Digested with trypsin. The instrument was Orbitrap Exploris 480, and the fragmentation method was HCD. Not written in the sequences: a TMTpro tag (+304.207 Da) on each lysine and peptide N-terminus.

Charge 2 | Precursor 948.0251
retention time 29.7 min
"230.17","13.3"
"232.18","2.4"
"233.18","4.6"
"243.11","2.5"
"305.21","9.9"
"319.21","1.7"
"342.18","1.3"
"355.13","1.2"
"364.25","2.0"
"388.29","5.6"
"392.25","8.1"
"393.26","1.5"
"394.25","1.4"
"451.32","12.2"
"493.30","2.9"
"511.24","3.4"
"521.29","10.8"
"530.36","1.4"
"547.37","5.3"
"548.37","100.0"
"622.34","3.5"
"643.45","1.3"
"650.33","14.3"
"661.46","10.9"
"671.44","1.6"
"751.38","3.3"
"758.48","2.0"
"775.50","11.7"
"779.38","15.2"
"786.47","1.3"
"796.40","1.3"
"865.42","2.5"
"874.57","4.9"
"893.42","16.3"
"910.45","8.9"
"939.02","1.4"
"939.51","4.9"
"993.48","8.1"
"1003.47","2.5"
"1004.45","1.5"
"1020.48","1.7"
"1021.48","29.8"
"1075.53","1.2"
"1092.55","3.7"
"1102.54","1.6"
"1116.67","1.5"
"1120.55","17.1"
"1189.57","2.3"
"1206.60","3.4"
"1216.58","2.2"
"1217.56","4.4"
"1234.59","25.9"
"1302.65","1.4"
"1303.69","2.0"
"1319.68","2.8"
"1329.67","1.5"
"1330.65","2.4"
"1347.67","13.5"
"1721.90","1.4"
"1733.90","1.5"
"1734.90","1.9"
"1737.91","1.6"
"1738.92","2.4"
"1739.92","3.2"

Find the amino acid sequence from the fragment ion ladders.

With a charge of 2+, the precursor at m/z 948.0251 amounts to 1894.036 Da as a neutral molecule.

The y-ion series, read from the C-terminus, with a start of 19.018 (water plus a proton):
y1 451.32: +432.30 = K(+304.21)
y2 548.37: +97.05 = P
y3 661.46: +113.09 = L/I
y4 775.50: +114.04 = N
y5 874.57: +99.07 = V
y7 1116.67: +242.10 = possibly N + Q (order not shown)
Going from the last y ion to the whole peptide (MH+): 778.37 = an unresolved gap

b ladder from the N-terminus, baseline proton = 1.007:
b1 392.25: +391.24 = S with the terminal +304.21
b2 521.29: +129.04 = E
b3 650.33: +129.04 = E
b4 779.38: +129.05 = E
b5 893.42: +114.04 = N
b6 1021.48: +128.06 = Q
b7 1120.55: +99.07 = V
b8 1234.59: +114.04 = N
b9 1347.67: +113.08 = L/I
From the final b ion to the full peptide (MH+, water subtracted): 529.36 = possibly K(+304.21) + P (order not shown)

The peptide that matches is SEEENQVNLPK, with a calculated mass of 1894.029 Da. Telling L from I takes more than these masses.

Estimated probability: 99%
Interpreted peaks:
internal NQ	243.11
whole tag	305.21
internal NQV	342.18
a(1)	364.25
b(1)	392.25
y(1)	451.32
a(2)	493.30
b(2)	521.29
y(2)-H2O	530.36
y(2)	548.37
a(3)	622.34
y(3)-H2O	643.45
b(3)	650.33
y(3)	661.46
a(4)	751.38
y(4)-NH3	758.48
y(4)	775.50
b(4)	779.38
a(5)	865.42
y(5)	874.57
b(5)	893.42
p-H2O^2+	939.02
p-NH3^2+	939.51
a(6)	993.48
b(6)-H2O	1003.47
b(6)-NH3	1004.45
b(6)	1021.48
a(7)	1092.55
b(7)-H2O	1102.54
y(7)	1116.67
b(7)	1120.55
a(8)	1206.60
b(8)-H2O	1216.58
b(8)-NH3	1217.56
b(8)	1234.59
a(9)	1319.68
b(9)-H2O	1329.67
b(9)-NH3	1330.65
b(9)	1347.67